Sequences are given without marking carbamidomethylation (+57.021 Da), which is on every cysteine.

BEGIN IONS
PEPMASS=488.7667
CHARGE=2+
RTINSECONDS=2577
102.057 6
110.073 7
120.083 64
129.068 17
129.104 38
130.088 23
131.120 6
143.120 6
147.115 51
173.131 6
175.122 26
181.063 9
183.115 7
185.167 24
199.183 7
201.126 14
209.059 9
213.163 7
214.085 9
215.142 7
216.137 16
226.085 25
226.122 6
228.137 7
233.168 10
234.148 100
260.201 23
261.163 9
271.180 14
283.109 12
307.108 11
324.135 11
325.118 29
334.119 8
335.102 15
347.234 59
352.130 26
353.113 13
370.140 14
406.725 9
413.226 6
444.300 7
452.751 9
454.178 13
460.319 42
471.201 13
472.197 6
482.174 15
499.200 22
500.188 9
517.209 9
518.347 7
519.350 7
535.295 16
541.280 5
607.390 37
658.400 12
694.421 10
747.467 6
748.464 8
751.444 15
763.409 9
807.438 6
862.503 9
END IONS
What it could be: {"[Glu->pyro-Glu]-ENGSFLLSK": 0.75}
Precursor neutral mass: 975.519 Da
Assigned peaks: 102.057 = imm E, 120.083 = imm F, 129.104 = y_1-H2O, 130.088 = y_1-NH3, 147.115 = y_1, 173.131 = internal LS-CO, 183.115 = internal LS-H2O, 201.126 = internal LS, 209.059 = b_2-NH3, 216.137 = y_2-H2O, 226.085 = b_2, 233.168 = internal FL-CO, 234.148 = y_2, 261.163 = internal FL, 283.109 = b_3, 347.234 = y_3, 352.130 = b_4-H2O, 353.113 = b_4-NH3, 370.140 = b_4, 460.319 = y_4, 499.200 = b_5-H2O, 500.188 = b_5-NH3, 517.209 = b_5, 607.390 = y_5, 694.421 = y_6, 751.444 = y_7

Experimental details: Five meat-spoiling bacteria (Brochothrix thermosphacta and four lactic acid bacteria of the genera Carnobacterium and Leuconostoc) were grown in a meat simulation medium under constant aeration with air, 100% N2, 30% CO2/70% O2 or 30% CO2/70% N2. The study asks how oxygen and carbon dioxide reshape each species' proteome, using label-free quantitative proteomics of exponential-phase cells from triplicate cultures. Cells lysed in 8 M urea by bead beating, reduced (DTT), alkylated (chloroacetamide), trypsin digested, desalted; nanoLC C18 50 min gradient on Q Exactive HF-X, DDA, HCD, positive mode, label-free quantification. Sample details: material: bacterial cells; medium: meat simulation medium; time: exponential growth phase. Digest: trypsin. Peptides were fragmented with HCD and the spectra were recorded on Q Exactive HF-X.